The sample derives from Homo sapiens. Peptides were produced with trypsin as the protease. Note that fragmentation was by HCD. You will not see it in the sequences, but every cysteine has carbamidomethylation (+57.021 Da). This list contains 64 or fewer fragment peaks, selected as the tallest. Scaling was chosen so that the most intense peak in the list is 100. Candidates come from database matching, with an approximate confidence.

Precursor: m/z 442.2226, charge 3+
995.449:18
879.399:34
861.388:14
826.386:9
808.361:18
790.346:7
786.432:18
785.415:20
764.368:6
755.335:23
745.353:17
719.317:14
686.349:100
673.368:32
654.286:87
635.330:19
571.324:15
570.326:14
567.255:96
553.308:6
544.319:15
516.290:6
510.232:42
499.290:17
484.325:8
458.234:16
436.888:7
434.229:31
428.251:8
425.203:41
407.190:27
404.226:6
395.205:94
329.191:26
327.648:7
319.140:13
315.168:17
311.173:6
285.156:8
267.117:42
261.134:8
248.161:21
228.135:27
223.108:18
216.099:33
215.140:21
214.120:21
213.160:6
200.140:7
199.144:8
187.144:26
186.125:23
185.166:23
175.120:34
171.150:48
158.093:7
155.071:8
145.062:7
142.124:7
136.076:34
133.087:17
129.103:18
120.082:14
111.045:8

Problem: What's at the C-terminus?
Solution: It is arginine (R).

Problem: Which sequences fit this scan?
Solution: LTNVAATSGDGYR
Probability correct: 0.99

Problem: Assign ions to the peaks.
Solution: 136.076 is imm. Y, 158.093 is y1-NH3, 175.120 is y1, 187.144 is a2, 215.140 is b2, 285.156 is internal NVA, 311.173 is b3-H2O, 315.168 is internal TNV, 327.648 is y6^2, 395.205 is y3, 428.251 is b4, 499.290 is b5, 510.232 is y4, 567.255 is y5, 570.326 is b6, 654.286 is y6, 755.335 is y7, 808.361 is y8-H2O, 879.399 is y9-H2O